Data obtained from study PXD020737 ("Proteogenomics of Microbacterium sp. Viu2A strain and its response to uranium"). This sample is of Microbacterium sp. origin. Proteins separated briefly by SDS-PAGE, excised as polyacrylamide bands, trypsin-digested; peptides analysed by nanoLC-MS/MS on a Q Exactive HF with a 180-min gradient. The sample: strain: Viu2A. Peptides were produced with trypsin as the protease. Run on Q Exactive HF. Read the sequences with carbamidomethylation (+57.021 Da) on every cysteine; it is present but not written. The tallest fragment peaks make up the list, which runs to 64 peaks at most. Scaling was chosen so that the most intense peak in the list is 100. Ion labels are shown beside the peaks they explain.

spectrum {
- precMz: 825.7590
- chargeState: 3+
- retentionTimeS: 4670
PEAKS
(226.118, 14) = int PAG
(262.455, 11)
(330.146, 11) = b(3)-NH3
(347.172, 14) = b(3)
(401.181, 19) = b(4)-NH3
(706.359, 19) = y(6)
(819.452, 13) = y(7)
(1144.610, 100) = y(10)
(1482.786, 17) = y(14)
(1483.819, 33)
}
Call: QAFAAASSSTAPAGLPVELPEHAPR
Chance of being right: 0.60
Other candidates: -